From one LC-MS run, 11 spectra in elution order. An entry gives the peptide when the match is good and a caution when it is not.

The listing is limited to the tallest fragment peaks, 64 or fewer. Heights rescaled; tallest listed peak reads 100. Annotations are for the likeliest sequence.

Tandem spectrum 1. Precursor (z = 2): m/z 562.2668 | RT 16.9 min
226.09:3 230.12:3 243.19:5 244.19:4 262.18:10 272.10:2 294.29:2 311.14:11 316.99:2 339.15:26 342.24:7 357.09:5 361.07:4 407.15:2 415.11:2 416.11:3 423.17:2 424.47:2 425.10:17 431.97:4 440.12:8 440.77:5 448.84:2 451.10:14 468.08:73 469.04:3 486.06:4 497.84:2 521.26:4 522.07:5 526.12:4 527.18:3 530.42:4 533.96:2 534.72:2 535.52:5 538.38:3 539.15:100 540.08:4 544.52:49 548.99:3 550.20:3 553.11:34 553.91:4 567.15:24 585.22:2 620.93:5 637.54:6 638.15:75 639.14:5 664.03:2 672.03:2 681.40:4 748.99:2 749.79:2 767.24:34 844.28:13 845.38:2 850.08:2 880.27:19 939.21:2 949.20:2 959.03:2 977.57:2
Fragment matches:
| m/z | ion |
|---|---|
| 262.18 | y2 |
| 311.14 | y5-H2O^2 or y5-NH3^2 |
| 339.15 | b3-H2O |
| 357.09 | b3 |
| 407.15 | y3-H2O |
| 425.10 | y3 |
| 468.08 | b4-H2O |
| 486.06 | b4 |
| 539.15 | y4 |
| 540.08 | y4 isotope |
| 553.11 | prec-H2O^2 |
| 567.15 | b5-H2O |
| 585.22 | b5 |
| 638.15 | y5 |
| 639.14 | y5 isotope |
| 767.24 | y6 |
| 844.28 | b7-H2O |
| 880.27 | y7 |
Proposed peptides: {"ENLEVNYDK": "near certain, 99%"}
Precursor mass error: -0.2 ppm
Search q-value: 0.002
Measured neutral mass: 1122.519 Da

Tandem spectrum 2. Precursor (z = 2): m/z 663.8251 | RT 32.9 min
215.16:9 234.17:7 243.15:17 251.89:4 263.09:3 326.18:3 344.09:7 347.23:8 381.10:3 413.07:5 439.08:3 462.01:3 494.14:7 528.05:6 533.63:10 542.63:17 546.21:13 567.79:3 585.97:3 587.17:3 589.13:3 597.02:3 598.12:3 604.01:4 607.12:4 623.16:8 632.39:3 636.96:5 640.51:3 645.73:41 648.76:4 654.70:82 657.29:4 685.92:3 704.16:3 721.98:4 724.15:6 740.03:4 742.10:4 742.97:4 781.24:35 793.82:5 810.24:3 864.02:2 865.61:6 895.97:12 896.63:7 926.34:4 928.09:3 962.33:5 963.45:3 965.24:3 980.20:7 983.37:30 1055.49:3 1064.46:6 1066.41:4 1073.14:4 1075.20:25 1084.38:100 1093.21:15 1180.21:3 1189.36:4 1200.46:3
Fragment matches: nothing assigned
Proposed peptides: none found
Measured neutral mass: 1325.636 Da

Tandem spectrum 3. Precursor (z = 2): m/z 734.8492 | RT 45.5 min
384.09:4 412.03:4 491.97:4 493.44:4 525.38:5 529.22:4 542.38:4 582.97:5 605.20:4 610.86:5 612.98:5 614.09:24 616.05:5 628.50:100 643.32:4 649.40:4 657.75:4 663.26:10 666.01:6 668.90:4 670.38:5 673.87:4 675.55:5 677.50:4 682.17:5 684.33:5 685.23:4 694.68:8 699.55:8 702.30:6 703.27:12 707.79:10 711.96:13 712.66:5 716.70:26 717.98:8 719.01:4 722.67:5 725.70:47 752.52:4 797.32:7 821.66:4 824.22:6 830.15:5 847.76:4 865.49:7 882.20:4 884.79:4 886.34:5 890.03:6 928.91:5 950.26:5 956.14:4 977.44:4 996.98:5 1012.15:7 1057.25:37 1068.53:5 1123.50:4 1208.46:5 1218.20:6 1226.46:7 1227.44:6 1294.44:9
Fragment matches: nothing assigned
Proposed peptides: unknown
Measured neutral mass: 1467.684 Da

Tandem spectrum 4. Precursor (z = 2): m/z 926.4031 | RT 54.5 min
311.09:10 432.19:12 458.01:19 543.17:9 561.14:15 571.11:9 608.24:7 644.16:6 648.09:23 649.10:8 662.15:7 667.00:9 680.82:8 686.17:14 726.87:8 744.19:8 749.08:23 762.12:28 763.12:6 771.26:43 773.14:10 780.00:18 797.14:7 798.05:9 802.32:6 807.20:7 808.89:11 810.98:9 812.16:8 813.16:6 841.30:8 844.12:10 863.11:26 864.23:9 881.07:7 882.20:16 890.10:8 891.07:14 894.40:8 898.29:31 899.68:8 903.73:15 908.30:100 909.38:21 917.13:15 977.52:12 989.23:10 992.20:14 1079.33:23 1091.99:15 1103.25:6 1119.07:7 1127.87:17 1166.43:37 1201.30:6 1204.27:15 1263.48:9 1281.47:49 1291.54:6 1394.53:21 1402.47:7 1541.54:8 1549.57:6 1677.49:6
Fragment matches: nothing assigned
Proposed peptides: none found
Measured neutral mass: 1850.792 Da

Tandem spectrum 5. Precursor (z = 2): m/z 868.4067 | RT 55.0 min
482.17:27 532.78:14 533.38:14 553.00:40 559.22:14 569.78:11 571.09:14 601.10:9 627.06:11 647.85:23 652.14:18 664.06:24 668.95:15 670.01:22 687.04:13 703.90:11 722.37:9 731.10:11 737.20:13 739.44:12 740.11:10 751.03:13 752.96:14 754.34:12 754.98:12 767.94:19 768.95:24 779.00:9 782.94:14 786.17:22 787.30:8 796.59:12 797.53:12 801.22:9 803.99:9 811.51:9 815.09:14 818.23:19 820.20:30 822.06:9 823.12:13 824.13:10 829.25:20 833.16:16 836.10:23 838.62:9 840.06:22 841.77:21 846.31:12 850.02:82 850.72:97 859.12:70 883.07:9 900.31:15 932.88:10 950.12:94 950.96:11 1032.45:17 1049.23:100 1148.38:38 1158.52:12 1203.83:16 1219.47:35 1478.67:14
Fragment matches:
| m/z | ion |
|---|---|
| 571.09 | b6-NH3 |
| 670.01 | b7-NH3 |
| 687.04 | b7 |
| 779.00 | y6 |
| 786.17 | b8 |
| 787.30 | b8 isotope |
| 818.23 | y7-H2O |
| 836.10 | y7 |
| 859.12 | prec-H2O^2 |
| 900.31 | b9 |
| 950.12 | y8 |
| 950.96 | y8 isotope |
| 1049.23 | y9 |
| 1148.38 | y10 |
| 1219.47 | y11 |
| 1478.67 | y14 |
Proposed peptides: {"QETGTAVVNGMDWTAR": "near certain, 99%"}
Precursor mass error: -0.4 ppm
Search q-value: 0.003
Measured neutral mass: 1734.799 Da

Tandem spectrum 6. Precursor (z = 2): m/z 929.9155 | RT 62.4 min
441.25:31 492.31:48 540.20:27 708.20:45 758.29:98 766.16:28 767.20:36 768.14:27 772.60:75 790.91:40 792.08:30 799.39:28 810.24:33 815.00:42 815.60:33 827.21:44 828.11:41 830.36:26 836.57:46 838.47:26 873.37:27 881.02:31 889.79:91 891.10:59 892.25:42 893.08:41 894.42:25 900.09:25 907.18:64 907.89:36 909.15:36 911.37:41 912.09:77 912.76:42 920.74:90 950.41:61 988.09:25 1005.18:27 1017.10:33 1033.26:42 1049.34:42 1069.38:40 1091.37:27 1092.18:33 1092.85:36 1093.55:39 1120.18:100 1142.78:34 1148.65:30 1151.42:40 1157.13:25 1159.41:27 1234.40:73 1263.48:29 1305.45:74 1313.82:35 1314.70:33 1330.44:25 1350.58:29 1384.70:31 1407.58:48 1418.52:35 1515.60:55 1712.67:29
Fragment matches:
| m/z | ion |
|---|---|
| 540.20 | y4 |
| 758.29 | y13^2 |
| 873.37 | y15^2 |
| 920.74 | prec-H2O^2 |
| 1033.26 | y8 |
| 1120.18 | y9 |
| 1234.40 | y10 |
| 1305.45 | y11 |
| 1418.52 | y12 |
| 1515.60 | y13 |
| 1712.67 | b15 |
Proposed peptides: {"NDNPLANSSNYEVYMK": "near certain, 98%"}
Precursor mass error: -2.1 ppm
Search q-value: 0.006
Measured neutral mass: 1857.816 Da

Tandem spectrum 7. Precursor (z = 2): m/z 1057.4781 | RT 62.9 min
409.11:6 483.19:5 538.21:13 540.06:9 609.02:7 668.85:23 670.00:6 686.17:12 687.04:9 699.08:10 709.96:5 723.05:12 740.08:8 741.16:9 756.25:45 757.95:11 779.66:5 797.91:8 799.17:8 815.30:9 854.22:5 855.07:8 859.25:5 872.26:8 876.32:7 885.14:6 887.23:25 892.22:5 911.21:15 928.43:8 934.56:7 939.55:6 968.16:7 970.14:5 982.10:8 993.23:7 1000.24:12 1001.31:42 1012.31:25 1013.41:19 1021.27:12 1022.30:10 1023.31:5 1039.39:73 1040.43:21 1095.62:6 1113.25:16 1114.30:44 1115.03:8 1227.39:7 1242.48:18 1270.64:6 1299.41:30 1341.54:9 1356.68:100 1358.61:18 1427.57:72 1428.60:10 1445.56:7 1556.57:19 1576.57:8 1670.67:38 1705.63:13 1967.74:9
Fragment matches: nothing assigned
Proposed peptides: none found
Measured neutral mass: 2112.942 Da

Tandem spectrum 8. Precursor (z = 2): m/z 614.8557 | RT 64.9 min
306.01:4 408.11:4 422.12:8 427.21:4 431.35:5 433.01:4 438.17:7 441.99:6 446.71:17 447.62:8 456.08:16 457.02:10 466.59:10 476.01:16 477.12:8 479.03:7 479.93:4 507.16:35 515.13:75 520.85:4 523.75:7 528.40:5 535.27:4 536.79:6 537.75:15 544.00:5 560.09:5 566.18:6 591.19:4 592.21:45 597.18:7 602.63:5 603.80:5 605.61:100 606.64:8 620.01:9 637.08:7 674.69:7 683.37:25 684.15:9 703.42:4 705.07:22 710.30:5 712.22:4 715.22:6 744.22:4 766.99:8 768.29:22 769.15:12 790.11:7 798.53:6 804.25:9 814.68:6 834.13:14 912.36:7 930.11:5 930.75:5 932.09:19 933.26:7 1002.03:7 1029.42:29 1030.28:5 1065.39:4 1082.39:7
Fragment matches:
| m/z | ion |
|---|---|
| 408.11 | b4-NH3 |
| 422.12 | y3 |
| 466.59 | y8^2 |
| 507.16 | b5-NH3 |
| 515.13 | y9^2 |
| 535.27 | y4 |
| 592.21 | y5 |
| 605.61 | prec-H2O^2 |
| 620.01 | b6-NH3 |
| 637.08 | b6 |
| 705.07 | y6 |
| 804.25 | y7 |
| 1029.42 | y9 |
| 1030.28 | y9 isotope |
| 1065.39 | b10-NH3 |
| 1082.39 | b10 |
Proposed peptides: {"QAPQVLGLQFK": "very likely, 95%"}
Precursor mass error: -0.6 ppm
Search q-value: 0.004
Measured neutral mass: 1227.697 Da

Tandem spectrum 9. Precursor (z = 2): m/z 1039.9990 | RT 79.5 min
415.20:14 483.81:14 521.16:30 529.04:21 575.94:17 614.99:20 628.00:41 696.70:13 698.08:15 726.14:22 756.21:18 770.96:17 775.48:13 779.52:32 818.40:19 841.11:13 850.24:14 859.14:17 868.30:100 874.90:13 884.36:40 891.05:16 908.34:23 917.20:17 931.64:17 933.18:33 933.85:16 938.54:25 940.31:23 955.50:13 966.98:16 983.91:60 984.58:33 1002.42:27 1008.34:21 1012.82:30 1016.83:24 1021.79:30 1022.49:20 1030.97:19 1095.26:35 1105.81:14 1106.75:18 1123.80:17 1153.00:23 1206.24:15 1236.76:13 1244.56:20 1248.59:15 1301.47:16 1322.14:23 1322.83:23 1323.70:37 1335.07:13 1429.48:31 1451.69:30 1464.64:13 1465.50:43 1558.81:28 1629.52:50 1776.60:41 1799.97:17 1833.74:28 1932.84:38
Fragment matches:
| m/z | ion |
|---|---|
| 415.20 | b3 |
| 521.16 | y5 |
| 529.04 | b4 |
| 628.00 | b5 |
| 698.08 | b6-NH3 |
| 818.40 | y8-NH3 |
| 868.30 | y16^2 |
| 966.98 | b17^2 |
| 984.58 | b8 |
| 1030.97 | prec-H2O^2 |
| 1095.26 | y10 |
| 1244.56 | b10 |
| 1301.47 | b11 |
| 1429.48 | b12 |
| 1451.69 | y13 |
| 1629.52 | b14 |
| 1776.60 | b15 |
| 1833.74 | b16 |
| 1932.84 | b17 |
Proposed peptides: {"C(+125.05)DANVSLRPYGQEAFGVK": "near certain, 98%"}
Precursor mass error: -2.7 ppm
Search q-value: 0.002
Measured neutral mass: 2077.983 Da

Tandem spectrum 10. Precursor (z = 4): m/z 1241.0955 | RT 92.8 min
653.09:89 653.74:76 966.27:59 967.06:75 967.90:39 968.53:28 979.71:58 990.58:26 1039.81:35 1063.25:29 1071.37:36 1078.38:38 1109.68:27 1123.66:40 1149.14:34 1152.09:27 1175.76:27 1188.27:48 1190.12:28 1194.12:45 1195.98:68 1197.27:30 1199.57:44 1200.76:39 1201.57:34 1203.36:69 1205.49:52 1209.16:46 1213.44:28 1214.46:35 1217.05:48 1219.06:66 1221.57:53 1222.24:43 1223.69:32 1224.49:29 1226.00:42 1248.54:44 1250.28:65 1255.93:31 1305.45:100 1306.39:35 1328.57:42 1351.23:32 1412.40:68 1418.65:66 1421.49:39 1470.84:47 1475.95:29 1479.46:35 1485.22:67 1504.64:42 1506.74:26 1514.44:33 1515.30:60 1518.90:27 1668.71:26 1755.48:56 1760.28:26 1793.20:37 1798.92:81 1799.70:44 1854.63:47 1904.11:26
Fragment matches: nothing assigned
Proposed peptides: unknown
Measured neutral mass: 4960.353 Da

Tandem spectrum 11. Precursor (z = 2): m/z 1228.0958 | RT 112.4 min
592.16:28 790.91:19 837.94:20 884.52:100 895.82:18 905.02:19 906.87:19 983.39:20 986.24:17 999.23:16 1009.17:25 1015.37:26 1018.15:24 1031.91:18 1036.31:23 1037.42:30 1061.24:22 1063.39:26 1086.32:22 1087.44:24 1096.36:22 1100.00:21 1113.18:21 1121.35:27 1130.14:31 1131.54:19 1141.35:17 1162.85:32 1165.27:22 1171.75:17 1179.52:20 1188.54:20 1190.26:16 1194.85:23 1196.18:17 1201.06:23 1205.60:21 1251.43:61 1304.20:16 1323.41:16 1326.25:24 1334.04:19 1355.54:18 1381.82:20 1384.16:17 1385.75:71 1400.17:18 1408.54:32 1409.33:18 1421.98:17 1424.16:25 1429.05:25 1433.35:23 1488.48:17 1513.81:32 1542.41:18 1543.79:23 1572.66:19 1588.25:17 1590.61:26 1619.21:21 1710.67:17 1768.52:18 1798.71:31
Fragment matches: nothing assigned
Proposed peptides: none found
Measured neutral mass: 2454.177 Da

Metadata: The proteins were cleaved with trypsin. Fragmentation by CID; spectra measured on Orbitrap Fusion Lumos. Fragment tolerance: 0.5 m/z.